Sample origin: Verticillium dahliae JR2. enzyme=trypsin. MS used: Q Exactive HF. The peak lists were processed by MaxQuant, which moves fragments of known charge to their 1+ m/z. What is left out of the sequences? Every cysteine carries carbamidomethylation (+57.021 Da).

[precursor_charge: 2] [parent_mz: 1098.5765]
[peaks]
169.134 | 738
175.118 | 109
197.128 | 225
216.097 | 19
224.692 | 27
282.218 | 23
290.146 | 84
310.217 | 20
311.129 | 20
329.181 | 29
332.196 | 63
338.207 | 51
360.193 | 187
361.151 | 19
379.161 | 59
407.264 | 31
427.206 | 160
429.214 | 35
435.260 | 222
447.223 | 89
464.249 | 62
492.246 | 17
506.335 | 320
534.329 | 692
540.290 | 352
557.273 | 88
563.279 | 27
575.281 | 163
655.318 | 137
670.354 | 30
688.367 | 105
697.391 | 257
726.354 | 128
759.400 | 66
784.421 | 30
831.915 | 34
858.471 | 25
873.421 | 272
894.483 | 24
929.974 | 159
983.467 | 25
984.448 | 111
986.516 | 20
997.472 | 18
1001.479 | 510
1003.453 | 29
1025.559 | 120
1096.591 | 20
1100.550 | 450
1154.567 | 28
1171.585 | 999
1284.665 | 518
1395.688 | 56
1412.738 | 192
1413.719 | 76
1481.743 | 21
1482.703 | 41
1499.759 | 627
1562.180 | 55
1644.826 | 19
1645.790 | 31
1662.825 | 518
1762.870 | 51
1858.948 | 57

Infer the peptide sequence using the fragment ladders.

The precursor, m/z 1098.5765 with charge state 2+, has neutral mass 2195.138 Da.

y fragments, read from the C-terminus, starting with one water and one proton (19.018):
y1 175.118: +156.100 = R
y2 290.146: +115.028 = D
y3 427.206: +137.060 = H
y4 540.290: +113.084 = L/I
y5 655.318: +115.028 = D
y6 726.354: +71.036 = A
y7 873.421: +147.067 = F
y8 1001.479: +128.058 = Q
y9 1100.550: +99.071 = V
y10 1171.585: +71.035 = A
y11 1284.665: +113.080 = L/I
y12 1412.738: +128.073 = Q
y13 1499.759: +87.021 = S
y14 1662.825: +163.066 = Y
y16 1858.948: +196.123 = a gap (could be P + V, in either order)
Delta mass, final y ion to intact peptide (MH+): 337.20 = residues not identified by this step

Take a proton (1.007) as the start and read the b series from the N-terminus:
b ion 338.207: +337.200 = residues not identified by this step
b ion 435.260: +97.053 = P
b ion 534.329: +99.069 = V
b ion 697.391: +163.062 = Y
b ion 784.421: +87.030 = S
b ion 1025.559: +241.138 = a gap (could be L/I + Q, in either order)
b ion 1096.591: +71.032 = A

Reading, N- to C-terminus: <337.200>PVYSQLAVQFADLHDR (unresolved stretches are given as masses). Each L may be isoleucine.

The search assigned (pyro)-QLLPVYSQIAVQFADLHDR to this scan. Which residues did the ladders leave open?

337.200 Da is (pyro)-QLL, whose residues add up to 337.200.
Calculated mass 2195.138 Da; observed 2195.138 Da.

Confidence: 0.99
Fragment matches: 175.118: y1, 290.146: y2, 427.206: y3, 540.290: y4, 655.318: y5, 726.354: y6, 873.421: y7, 1001.479: y8, 1100.550: y9, 1171.585: y10, 1284.665: y11, 1412.738: y12, 1499.759: y13, 1662.825: y14, 831.915: y14^2, 1858.948: y16, 929.974: y16^2, 986.516: y17^2, 338.207: b3, 435.260: b4, 534.329: b5, 697.391: b6, 784.421: b7, 1025.559: b9, 1096.591: b10, 983.467: y8-H2O, 984.448: y8-NH3, 1154.567: y10-NH3, 1395.688: y12-NH3, 1481.743: y13-H2O, 1644.826: y14-H2O, 1645.790: y14-NH3, 197.128: a2, 310.217: a3, 407.264: a4, 506.335: a5, 216.097: internal-SQ, 329.181: internal-SQI, 360.193: internal-PVY, 361.151: internal-YSQ-H2O, 379.161: internal-YSQ, 447.223: internal-PVYS, 492.246: internal-YSQI, 575.281: internal-PVYSQ, 688.367: internal-PVYSQI